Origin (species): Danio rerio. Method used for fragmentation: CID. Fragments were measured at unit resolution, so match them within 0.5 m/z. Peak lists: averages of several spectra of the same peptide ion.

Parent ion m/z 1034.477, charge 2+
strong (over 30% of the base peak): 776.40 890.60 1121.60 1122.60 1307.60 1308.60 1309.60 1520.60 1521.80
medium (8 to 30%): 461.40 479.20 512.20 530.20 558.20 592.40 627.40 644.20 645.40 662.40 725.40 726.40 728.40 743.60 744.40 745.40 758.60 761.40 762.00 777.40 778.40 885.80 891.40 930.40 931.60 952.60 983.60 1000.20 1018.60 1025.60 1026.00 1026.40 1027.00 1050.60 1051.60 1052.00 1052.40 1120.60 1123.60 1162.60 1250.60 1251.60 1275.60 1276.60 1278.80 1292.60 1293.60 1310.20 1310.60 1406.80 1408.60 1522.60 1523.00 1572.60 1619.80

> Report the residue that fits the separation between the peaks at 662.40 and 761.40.
They sit 99.00 apart, and that matches valine (V) (residue mass 99.07).

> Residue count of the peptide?
It contains 19 residues.

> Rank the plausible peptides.
SPYTVNVGEAC(cam)NPSLC(cam)TAK
Match probability: 99%

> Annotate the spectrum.
479.20 is y4 | 530.20 is b5-H2O | 592.40 is y5 | 644.20 is b6-H2O | 645.40 is b6-NH3 | 662.40 is b6 | 761.40 is b7 | 776.40 is y7 | 777.40 is y7 isotope | 890.60 is y8 | 891.40 is y8 isotope | 930.40 is b9-NH3 | 931.60 is b9-NH3 isotope | 1018.60 is b10 | 1025.60 is precursor-H2O++ | 1050.60 is y9 | 1051.60 is y9 isotope | 1121.60 is y10 | 1122.60 is y10 isotope | 1250.60 is y11 | 1251.60 is y11 isotope | 1275.60 is b12-NH3 | 1292.60 is b12 | 1293.60 is b12 isotope | 1307.60 is y12 | 1308.60 is y12 isotope | 1406.80 is y13 | 1520.60 is y14 | 1619.80 is y15

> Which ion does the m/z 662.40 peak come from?
The m/z 662.40 peak is b6, meaning the first 6 residues (SPYTVN), charge 1+.

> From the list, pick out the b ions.
b6, b7, b10 and b12.

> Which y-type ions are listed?
y4, y5, y7, y8, y9, y10, y11, y12, y13, y14 and y15.